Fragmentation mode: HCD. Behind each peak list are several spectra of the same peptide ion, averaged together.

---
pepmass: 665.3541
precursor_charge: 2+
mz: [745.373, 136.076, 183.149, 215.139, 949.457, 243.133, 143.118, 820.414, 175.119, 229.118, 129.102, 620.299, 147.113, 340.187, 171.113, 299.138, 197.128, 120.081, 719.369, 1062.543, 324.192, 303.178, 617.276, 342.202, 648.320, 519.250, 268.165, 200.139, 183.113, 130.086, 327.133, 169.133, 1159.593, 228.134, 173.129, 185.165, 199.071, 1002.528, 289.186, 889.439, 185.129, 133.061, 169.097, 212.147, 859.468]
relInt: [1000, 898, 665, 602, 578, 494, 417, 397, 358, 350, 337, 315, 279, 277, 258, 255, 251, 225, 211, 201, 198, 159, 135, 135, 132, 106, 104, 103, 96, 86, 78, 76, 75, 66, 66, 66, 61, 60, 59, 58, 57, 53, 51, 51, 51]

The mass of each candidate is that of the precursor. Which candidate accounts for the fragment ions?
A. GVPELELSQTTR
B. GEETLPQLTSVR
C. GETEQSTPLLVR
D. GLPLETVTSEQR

Candidate D.

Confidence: confident
Annotated peaks: 143.118 = a2; 171.113 = b2; 175.119 = y1; 268.165 = b3; 303.178 = y2; 340.187 = internal PLE; 519.250 = y4; 620.299 = y5; 719.369 = y6; 820.414 = y7; 949.457 = y8; 1062.543 = y9; 1159.593 = y10